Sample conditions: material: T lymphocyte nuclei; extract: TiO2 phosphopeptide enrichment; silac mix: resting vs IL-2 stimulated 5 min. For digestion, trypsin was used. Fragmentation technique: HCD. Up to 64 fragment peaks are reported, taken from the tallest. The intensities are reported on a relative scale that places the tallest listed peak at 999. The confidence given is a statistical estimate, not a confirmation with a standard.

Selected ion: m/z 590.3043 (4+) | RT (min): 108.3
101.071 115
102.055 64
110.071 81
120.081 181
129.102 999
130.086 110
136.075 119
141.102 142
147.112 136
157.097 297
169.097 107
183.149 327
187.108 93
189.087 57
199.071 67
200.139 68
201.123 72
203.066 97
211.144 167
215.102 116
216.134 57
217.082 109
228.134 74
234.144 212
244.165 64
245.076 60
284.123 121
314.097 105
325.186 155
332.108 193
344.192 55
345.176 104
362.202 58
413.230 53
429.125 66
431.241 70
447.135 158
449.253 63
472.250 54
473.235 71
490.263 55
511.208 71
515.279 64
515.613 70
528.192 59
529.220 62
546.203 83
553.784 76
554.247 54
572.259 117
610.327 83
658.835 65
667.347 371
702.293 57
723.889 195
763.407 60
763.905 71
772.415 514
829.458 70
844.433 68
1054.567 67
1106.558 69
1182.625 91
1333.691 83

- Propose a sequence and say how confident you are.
  GVVDSEDLPLNISREMLQQSK [0.99]

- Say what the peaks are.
  129.102	a2
772.415	y13(2+)
667.347	y11(2+)
183.149	internal LP-CO
157.097	b2
234.144	y2
723.889	y12(2+)
332.108	internal DSE
211.144	internal LP
447.135	internal DSED
325.186	internal PLN
147.112	y1
215.102	internal VD
101.071	immonium Q
130.086	y1-NH3
217.082	internal SE
314.097	internal DSE-H2O
345.176	y3-NH3
203.066	internal DS
187.108	internal VD-CO
1333.691	y11
610.327	y10(2+)
553.784	y9(2+)
228.134	internal LN
201.123	internal IS
473.235	y4-NH3
763.905	y13-NH3(2+)
515.613	y13(3+) 13C
1106.558	y9
200.139	internal LN-CO
199.071	internal SE-H2O
658.835	y11-NH3(2+)
515.279	y13(3+)
102.055	immonium E
763.407	y13-H2O(2+)
245.076	internal ED
362.202	y3
216.134	y2-H2O
189.087	internal SE-CO
702.293	b7
490.263	y4
344.192	y3-H2O
472.250	y4-H2O

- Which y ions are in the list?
  y1, y2, y3, y4, y9, y10, y11, y12 and y13.

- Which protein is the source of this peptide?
  Heat shock protein HSP 90-alpha (HSP90AA1, P07900), residues 387 to 407 (not unique: other genes encoding it, 2).

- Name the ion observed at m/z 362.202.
  The peak at m/z 362.202 belongs to y3, i.e. the last 3 residues (QSK), charge 1+.